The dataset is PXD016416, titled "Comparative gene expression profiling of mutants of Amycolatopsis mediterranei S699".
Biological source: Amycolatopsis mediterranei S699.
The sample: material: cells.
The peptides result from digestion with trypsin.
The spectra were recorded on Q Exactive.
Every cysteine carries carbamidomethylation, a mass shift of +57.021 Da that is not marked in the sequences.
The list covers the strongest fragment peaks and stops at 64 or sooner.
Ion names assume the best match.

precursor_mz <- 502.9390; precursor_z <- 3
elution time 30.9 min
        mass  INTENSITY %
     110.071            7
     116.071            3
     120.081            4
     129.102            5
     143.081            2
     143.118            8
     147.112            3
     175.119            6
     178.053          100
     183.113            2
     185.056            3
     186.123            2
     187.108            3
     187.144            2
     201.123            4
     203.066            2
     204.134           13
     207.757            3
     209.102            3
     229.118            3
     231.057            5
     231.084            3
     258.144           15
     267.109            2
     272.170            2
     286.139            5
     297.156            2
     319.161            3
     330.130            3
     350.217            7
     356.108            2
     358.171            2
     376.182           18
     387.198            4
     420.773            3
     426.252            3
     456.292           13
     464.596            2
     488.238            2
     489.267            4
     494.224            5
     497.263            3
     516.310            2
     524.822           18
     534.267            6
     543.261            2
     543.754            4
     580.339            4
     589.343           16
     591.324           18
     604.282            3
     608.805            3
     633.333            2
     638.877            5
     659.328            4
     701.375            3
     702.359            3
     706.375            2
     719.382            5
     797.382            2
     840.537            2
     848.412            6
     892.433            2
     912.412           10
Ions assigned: 175.119 is y1 +R; 272.170 is y2 +P; 840.537 is y7; 420.773 is y7++; 456.292 is y8++ +A; 524.822 is y9++ +H; 589.343 is y10++ +E; 638.877 is y11++ +V; 426.252 is y11+++; 464.596 is y12+++ +D; 330.130 is b3 +DDV; 516.310 is y9-NH3++; 580.339 is y10-H2O++; 203.066 is a2; 497.263 is precursor-NH3+++; 110.071 is Imm-H
Peptide call: DDVEHATIVVRPR
Posterior probability: 99%
Elemental formula: C64H107N21O21 | Monoisotopic mass: 1505.7950 Da | Error: +0.1 ppm | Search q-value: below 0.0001 | Precursor neutral mass: 1505.795 Da